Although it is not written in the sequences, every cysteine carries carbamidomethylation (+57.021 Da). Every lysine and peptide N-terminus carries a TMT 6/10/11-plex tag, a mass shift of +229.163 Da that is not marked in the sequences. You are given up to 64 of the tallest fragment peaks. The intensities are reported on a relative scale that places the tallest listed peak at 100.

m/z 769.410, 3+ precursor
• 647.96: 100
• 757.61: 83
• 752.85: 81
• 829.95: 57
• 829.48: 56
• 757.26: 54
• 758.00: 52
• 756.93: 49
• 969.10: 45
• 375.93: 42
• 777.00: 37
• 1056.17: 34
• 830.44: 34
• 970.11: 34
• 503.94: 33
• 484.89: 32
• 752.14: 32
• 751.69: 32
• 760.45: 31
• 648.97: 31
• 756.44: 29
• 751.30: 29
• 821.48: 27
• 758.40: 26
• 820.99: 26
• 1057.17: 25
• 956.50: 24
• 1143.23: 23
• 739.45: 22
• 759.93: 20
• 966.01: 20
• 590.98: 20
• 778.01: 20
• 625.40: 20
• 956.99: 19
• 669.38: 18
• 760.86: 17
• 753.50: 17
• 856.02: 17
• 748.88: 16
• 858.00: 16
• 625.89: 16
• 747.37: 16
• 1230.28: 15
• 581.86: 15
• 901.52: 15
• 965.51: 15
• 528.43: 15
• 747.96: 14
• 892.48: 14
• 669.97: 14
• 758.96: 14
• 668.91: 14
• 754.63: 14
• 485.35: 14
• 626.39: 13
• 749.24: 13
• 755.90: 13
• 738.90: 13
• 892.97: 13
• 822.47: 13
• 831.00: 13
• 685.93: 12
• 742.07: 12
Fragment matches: 375.93 -> y1 | 503.94 -> y2 | 590.98 -> y3 | 647.96 -> y4 | 777.00 -> y5 | 581.86 -> y9(2+) | 625.40 -> y10(2+) | 669.38 -> y11(2+) | 856.02 -> b6 | 969.10 -> b7 | 484.89 -> b7(2+) | 1056.17 -> b8 | 528.43 -> b8(2+) | 1143.23 -> b9 | 1230.28 -> b10 | 829.95 -> b14(2+) | 858.00 -> b15(2+) | 901.52 -> b16(2+) | 966.01 -> b17(2+) | 648.97 -> y4+i | 778.01 -> y5+i | 970.11 -> b7+i | 1057.17 -> b8+i
Candidate: LGRQGN(deam)LSSSGNQEGSQK
Confidence: 0.30
Close rivals: LGR(cit)QGNLSSSGNQEGSQK, probability 0.20; LGRQ(deam)GNLSSSGNQEGSQK, probability 0.15; LGRQGNLSSSGNQ(deam)EGSQK, probability 0.10
The site of the modification is ambiguous.

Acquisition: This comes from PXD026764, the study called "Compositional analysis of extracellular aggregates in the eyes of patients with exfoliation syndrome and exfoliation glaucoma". Organism of origin: Homo sapiens. Conditions of this sample: material: lens capsule; fraction: 23% acetonitrile elution step. Enzymatic digestion was performed using trypsin. Which instrument and fragmentation? Orbitrap Fusion and CID. The fragment scans are low resolution (about ±0.5 m/z).